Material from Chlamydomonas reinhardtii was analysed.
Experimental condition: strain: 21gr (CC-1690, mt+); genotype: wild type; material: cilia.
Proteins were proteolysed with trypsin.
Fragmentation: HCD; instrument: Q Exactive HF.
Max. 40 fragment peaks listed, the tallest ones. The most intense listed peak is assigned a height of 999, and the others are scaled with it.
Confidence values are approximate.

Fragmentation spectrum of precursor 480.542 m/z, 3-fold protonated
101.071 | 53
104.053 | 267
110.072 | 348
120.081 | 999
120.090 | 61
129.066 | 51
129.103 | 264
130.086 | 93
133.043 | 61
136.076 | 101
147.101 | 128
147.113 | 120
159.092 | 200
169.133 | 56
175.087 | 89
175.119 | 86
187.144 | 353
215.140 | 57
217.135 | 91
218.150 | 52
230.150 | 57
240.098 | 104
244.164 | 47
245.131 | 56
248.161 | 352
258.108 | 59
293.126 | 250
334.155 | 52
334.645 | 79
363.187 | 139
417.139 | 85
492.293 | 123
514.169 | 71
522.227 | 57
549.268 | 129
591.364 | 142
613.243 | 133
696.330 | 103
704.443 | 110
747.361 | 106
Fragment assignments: {"104.053": "imm. M", "110.072": "imm. H", "120.081": "imm. F", "129.103": "y1-H2O", "130.086": "y1-NH3", "133.043": "imm. C(cam)", "147.113": "y1", "159.092": "imm. W", "230.150": "y2-H2O", "248.161": "y2", "334.155": "FW internal", "363.187": "y3", "514.169": "b4", "549.268": "y4", "613.243": "b5", "696.330": "y5"}
Assignment: SEHC[Carbamidomethyl]VMFWDTK (99%)
Modifications: carbamidomethylation on C4; Monoisotopic mass: 1438.6010 Da; Matched intensity: 59%; Backbone bonds with an ion: 7 of 10; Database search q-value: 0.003; From protein: Intraflagellar transport protein 121 (CHLRE_11g475000v5, A8JFR3); Organism: Chlamydomonas reinhardtii; Stretches of unproven order: S1-C4